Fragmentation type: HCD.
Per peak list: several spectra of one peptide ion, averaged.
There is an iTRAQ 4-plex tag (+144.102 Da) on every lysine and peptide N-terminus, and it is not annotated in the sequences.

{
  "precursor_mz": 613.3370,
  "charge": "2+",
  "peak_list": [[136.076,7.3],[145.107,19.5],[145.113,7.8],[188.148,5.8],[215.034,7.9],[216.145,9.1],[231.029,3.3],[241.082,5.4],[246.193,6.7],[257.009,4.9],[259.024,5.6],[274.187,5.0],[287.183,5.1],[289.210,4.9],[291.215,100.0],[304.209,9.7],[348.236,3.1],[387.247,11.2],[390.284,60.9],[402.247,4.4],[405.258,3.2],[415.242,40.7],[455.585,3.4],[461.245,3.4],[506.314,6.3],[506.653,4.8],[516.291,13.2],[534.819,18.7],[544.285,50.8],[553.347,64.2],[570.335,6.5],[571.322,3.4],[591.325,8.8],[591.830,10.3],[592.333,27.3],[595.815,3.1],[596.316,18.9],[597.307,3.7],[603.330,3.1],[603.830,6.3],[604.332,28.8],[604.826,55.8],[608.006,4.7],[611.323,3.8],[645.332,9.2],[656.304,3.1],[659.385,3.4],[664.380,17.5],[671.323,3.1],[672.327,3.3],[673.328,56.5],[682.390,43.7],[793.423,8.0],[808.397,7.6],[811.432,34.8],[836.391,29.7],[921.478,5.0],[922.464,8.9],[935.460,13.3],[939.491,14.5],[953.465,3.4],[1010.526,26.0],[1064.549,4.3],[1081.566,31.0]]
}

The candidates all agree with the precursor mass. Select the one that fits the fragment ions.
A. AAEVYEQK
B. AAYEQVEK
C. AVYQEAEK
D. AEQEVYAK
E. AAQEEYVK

E - AAQEEYVK.

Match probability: 99%
Fragment matches:
  136.076 immonium Y
  145.107 cleaved tag
  216.145 b1
  274.187 y1-NH3
  287.183 b2
  291.215 y1
  387.247 a3
  390.284 y2
  415.242 b3
  461.245 y6-H2O^2
  516.291 a4
  544.285 b4
  553.347 y3
  604.332 prec-H2O^2
  604.826 prec-NH3^2
  645.332 a5
  656.304 b5-NH3
  664.380 y4-H2O
  673.328 b5
  682.390 y4
  793.423 y5-H2O
  808.397 a6
  811.432 y5
  836.391 b6
  921.478 y6-H2O
  922.464 y6-NH3
  935.460 b7
  939.491 y6
  1010.526 y7